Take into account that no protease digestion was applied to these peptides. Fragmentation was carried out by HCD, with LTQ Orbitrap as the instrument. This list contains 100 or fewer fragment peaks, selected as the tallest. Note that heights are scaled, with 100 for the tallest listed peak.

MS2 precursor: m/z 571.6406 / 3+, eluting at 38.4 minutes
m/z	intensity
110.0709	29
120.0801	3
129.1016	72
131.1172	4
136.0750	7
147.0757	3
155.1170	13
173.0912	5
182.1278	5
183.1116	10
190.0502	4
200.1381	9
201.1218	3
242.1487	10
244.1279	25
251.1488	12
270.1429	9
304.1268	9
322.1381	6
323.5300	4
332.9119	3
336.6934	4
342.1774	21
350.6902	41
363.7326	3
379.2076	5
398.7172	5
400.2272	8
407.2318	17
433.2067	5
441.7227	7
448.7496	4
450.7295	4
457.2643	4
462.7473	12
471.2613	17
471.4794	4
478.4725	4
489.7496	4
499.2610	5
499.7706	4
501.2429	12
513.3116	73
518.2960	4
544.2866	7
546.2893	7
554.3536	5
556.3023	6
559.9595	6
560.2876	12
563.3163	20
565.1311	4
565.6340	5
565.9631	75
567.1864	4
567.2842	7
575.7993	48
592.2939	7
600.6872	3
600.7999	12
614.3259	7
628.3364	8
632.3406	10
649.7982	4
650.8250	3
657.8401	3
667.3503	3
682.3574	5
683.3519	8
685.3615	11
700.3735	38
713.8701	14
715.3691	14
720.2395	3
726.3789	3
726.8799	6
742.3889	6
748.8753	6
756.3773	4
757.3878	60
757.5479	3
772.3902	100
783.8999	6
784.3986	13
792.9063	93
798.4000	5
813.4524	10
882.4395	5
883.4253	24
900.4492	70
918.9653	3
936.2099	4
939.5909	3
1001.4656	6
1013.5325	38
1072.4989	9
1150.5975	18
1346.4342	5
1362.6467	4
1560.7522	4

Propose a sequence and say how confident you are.
KASYIHLQGSDLRPQ
Match confidence: confident, 99%

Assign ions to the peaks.
110.0709 is immonium H, 136.0750 is immonium Y, 147.0757 is y1, 182.1278 is b2-H2O, 183.1116 is b2-NH3, 200.1381 is b2, 242.1487 is internal LQ, 244.1279 is y2, 251.1488 is internal IH, 270.1429 is b3-NH3, 304.1268 is internal ASY-H2O, 322.1381 is internal ASY, 342.1774 is b6-NH3++, 350.6902 is b6++, 379.2076 is internal HLQ, 398.7172 is b7-NH3++, 400.2272 is y3, 407.2318 is b7++, 433.2067 is b4-NH3, 441.7227 is y8-H2O++, 450.7295 is y8++, 462.7473 is b8-NH3++, 471.2613 is b8++, 499.7706 is b9++, 501.2429 is internal SYIH, 513.3116 is y4, 546.2893 is b5-NH3, 563.3163 is b5, 565.6340 is parent-H2O+++, 565.9631 is parent-NH3+++, 567.2842 is y10-NH3++, 575.7993 is y10++, 600.7999 is b11++, 628.3364 is y5, 632.3406 is y11++, 682.3574 is b6-H2O, 683.3519 is b6-NH3, 700.3735 is b6, 713.8701 is y12++, 715.3691 is y6, 726.8799 is b13-NH3++, 748.8753 is y13-NH3++, 757.3878 is y13++, 772.3902 is y7, 784.3986 is y14-NH3++, 792.9063 is y14++, 813.4524 is b7, 882.4395 is y8-H2O, 883.4253 is y8-NH3, 900.4492 is y8, 1013.5325 is y9, 1150.5975 is y10